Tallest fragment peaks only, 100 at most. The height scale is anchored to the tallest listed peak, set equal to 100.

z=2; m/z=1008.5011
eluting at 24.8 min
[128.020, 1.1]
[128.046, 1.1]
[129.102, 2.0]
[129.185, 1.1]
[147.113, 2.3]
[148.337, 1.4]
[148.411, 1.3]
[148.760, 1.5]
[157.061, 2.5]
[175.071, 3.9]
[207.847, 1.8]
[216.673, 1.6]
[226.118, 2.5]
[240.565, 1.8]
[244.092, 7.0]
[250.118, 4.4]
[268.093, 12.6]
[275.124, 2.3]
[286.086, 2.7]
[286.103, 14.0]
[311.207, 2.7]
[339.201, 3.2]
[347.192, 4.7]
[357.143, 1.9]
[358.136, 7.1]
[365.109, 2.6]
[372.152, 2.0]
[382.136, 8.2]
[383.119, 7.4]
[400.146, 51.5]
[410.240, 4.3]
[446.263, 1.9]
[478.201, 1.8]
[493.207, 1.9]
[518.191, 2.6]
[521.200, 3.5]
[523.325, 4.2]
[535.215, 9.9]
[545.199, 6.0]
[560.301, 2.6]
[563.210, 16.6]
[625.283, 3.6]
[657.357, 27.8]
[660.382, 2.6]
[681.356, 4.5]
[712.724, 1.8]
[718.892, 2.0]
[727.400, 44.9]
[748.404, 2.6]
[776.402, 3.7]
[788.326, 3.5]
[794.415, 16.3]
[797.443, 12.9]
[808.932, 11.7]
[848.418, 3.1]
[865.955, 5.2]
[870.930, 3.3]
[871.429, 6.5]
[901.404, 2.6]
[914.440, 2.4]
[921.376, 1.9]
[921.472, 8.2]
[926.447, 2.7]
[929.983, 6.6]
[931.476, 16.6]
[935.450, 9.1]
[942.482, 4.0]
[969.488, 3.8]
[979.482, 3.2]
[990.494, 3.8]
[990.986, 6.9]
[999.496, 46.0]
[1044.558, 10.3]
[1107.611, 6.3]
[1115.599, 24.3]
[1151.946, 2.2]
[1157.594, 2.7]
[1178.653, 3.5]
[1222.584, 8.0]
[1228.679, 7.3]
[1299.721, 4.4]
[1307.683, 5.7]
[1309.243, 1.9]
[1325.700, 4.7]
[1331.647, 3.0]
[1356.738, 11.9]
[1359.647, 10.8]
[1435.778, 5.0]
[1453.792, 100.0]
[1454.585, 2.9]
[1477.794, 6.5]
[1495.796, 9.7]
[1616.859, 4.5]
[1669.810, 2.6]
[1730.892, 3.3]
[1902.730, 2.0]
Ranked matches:
1. [+42.0106]-DQNYPGAIAIHHPNVAEK [80%]
Neutral mass: 2014.988 Da
Marked peaks: 129.102 y1-H2O | 147.113 y1 | 226.118 internal PGA | 268.093 b2-H2O | 275.124 internal HH | 286.103 b2 | 339.201 internal PGAI | 347.192 y3 | 372.152 a3 | 382.136 b3-H2O | 383.119 b3-NH3 | 400.146 b3 | 410.240 internal PGAIA | 446.263 y4 | 523.325 internal PGAIAI | 535.215 a4 | 545.199 b4-H2O | 560.301 y5 | 563.210 b4 | 657.357 y6 | 718.892 y14-NH3 2+ | 727.400 y14 2+ | 776.402 y7-H2O | 788.326 b7 | 794.415 y7 | 808.932 y15 2+ | 865.955 y16 2+ | 870.930 b16 2+ | 871.429 b16 2+ 13C | 901.404 b8 | 914.440 y8-NH3 | 921.472 y17-NH3 2+ | 926.447 b17-H2O 2+ | 929.983 y17 2+ | 931.476 y8 | 935.450 b17 2+ | 999.496 prec-H2O 2+ | 1044.558 y9 | 1115.599 y10 | 1222.584 b11 | 1228.679 y11 | 1299.721 y12 | 1331.647 a12 | 1356.738 y13 | 1359.647 b12 | 1435.778 y14-H2O | 1453.792 y14 | 1616.859 y15 | 1669.810 b15 | 1730.892 y16

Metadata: Organisms in this study: Homo sapiens and Rattus norvegicus. Sample details: strain: H9c2; material: cardiomyoblast cells, GFP-Trap eluate gel band; genotype: overexpression of human EGFP-G3BP1 (adenovirus); dose: MOI 50; time: 24 h after transduction; medium: DMEM with 10% fetal bovine serum; extract: GFP-Trap pull-down, in-gel trypsin digest; fraction: gel bands a-b (~79 kDa doublet). Proteins were digested with trypsin. Instrument: Orbitrap Fusion Lumos (fragmentation by HCD).